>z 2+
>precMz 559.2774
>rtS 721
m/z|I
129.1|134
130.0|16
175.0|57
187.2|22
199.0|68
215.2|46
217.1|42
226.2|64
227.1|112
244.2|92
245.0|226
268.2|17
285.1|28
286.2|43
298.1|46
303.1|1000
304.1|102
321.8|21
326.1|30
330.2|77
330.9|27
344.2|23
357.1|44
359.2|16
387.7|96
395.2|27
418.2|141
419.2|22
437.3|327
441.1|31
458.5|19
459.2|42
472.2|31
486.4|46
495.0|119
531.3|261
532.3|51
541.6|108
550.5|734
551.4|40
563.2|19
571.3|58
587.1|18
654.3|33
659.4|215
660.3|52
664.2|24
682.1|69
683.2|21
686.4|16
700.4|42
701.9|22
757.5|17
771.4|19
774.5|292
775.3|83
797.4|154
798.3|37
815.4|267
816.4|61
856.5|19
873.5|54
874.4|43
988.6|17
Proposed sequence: EDVDKLDQR (0.99)
Molecular formula: C45H76N14O19
Explained intensity: 76%
Protein's organism: Homo sapiens
Observed mass: 1116.540 Da
Cleavage: one end was not made by the enzyme
Annotation: y1 = 175.0, a2 = 217.1, b2-H2O = 227.1, b2 = 245.0, y2-NH3 = 286.2, y2 = 303.1, b3-H2O = 326.1, y5++ = 330.2, b3 = 344.2, y6++ = 387.7, y3 = 418.2, y3 isotope = 419.2, y7++ = 437.3, b4-H2O = 441.1, b4 = 459.2, y8++ = 495.0, y4 = 531.3, y4 isotope = 532.3, parent-H2O++ = 550.5, y5 = 659.4, y5 isotope = 660.3, b6 = 700.4, y6 = 774.5, y6 isotope = 775.3, b7-H2O = 797.4, b7 = 815.4, b7 isotope = 816.4, y7 = 873.5

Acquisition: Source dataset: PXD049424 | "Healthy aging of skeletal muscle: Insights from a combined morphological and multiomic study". Sample origin: Homo sapiens. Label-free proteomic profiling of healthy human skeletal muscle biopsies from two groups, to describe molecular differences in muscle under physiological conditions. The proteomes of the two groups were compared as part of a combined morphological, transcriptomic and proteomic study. Recorded for this sample: material: skeletal muscle biopsy; clinical group: healthy (no neuromuscular disorder); extract: whole tissue protein lysate, tryptic digest. Peptides were produced with trypsin as the protease. These are HCD spectra acquired on Orbitrap Fusion Lumos. Fragment masses are of low resolution, good to about 0.5 m/z.